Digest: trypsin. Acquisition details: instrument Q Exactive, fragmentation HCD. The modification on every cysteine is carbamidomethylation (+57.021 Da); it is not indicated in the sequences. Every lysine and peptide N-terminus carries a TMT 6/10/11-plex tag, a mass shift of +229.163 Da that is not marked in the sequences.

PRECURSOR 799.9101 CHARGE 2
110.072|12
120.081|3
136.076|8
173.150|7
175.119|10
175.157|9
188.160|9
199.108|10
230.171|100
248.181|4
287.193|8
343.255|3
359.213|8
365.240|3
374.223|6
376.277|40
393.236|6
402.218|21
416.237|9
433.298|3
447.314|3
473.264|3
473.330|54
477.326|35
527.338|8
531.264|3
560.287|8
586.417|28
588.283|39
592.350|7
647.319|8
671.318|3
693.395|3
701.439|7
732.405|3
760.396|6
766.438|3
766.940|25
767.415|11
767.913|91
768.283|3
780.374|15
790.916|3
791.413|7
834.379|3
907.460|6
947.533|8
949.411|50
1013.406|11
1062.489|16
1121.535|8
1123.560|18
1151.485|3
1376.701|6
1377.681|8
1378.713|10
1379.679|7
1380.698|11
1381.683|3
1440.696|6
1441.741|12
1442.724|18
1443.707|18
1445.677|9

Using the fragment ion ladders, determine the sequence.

The 2+ precursor ion, m/z 799.9101, has neutral mass 1597.806 Da.

Reading from the C-terminal end, the y series starts at water plus a proton (19.018):
y1 376.277: +357.259 = K(+229.16)
y2 473.330: +97.053 = P
y3 586.417: +113.087 = L/I
y4 701.439: +115.022 = D
Subtract the last y ion from the whole peptide (MH+): 897.37 = a stretch that the mass alone does not identify

Reading the b ions from the N-terminus, with a proton (1.007) as the start:
b1 287.193: +286.186 = G with the terminal +229.16
b2 402.218: +115.025 = D
b3 473.264: +71.046 = A
b4 588.283: +115.019 = D
b 1013.406: +425.123 = a stretch that the mass alone does not identify
Mass difference, last b ion to MH+ minus H2O: 567.40 = a stretch that the mass alone does not identify

Between the cleavages of b 588.283 and y 701.439, by the precursor mass: 310.10 = maybe M(+15.99) + Y; order not shown

Combined: GDAD{310.10}DLPK. These steps give only the mass of each gap. Leu and Ile weigh the same, so both are written L.

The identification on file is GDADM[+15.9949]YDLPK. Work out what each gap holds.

The gap of 310.10 is M[+15.9949]Y, calculated 310.099.
Its calculated mass is 1597.806 Da, and the precursor gives 1597.806.

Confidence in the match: 99%
Explained peaks: 376.277: y1, 473.330: y2, 586.417: y3, 701.439: y4, 287.193: b1, 402.218: b2, 473.264: b3, 588.283: b4, 1013.406: b7, 671.318: b5-CH4SO, 949.411: b7-CH4SO, 374.223: a2, 560.287: a4, 767.913: prec-CH4SO²⁺, 790.916: prec-H2O²⁺, 791.413: prec-NH3²⁺, 136.076: imm Y, 230.171: whole tag